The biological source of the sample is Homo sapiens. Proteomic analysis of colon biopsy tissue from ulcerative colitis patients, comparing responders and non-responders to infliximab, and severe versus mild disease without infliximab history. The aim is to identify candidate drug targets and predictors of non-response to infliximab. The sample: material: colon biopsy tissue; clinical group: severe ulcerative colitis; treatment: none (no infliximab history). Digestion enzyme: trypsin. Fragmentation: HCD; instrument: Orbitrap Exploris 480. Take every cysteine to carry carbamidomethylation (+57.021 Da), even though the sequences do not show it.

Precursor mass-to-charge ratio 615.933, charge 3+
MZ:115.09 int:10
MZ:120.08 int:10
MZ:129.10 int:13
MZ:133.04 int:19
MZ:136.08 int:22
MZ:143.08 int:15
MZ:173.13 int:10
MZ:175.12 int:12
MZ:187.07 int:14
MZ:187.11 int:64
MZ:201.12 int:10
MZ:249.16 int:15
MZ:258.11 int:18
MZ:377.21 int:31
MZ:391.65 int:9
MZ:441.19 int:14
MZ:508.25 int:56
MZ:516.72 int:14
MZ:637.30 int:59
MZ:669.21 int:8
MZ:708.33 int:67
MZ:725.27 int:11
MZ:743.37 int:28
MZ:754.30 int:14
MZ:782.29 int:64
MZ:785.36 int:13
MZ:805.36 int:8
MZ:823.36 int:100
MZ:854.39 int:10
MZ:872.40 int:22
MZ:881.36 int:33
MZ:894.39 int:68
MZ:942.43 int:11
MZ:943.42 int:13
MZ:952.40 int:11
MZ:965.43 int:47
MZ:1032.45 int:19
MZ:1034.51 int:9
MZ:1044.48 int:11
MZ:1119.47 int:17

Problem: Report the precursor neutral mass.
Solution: First m/z − 1.00728, then × 3: 1844.777 Da.

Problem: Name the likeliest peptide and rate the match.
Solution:
1) IYCCGAGVAADAEMTTR (prob. 99%)

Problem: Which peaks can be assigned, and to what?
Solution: y1 (175.12), y3 (377.21), y4 (508.25), y5 (637.30), y6 (708.33), y7 (823.36), y8 (894.39), y9 (965.43), b6 (725.27), b7 (782.29), b8 (881.36), b9 (952.40), y7-18 (805.36), a2 (249.16), a7 (754.30), internal AA-28 (115.09), internal AA (143.08), internal AD (187.07), internal AAD (258.11), Imm-C(cam) (133.04), Imm-Y (136.08)

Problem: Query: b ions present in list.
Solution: b6, b7, b8 and b9.

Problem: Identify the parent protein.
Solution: Proteasome subunit beta type-10 (PSMB10, P40306), residues 80 to 96.